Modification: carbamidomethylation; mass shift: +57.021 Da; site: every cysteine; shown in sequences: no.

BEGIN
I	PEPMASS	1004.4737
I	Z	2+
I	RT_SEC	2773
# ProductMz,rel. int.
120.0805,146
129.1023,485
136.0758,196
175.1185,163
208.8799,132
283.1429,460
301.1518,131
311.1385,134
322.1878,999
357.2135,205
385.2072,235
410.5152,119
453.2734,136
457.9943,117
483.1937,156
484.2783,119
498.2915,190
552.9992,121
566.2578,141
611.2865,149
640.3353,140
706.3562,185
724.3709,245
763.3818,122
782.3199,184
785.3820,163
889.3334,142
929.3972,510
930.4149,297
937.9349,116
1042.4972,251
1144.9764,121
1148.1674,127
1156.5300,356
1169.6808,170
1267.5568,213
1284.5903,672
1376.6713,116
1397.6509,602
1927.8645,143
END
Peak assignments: y1 (175.1185), y2 (322.1878), y4 (566.2578), y6 (782.3199), y7 (929.3972), y8 (1042.4972), y9 (1156.5300), y10 (1284.5903), y11 (1397.6509), y12 2+ (763.3818), b2 (311.1385), b4 (483.1937), b5 (611.2865), b6 (724.3709), y10-NH3 (1267.5568), b6-H2O (706.3562), a2 (283.1429), GDK internal (301.1518), DKI internal (357.2135), immonium F (120.0805), immonium Y (136.0758)
Leading candidate: YFGDKIQNIFSEEDFR (prob. 0.99)
Calculated monoisotopic mass: 2006.9374 Da | Error: -2.3 ppm | Explained intensity: 66% | Cleavages seen: 11 of 15 | Neutral mass: 2006.933 Da

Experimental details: Experimental condition: run type: standard. Fragment ions were generated by HCD. Source: synthetic peptides.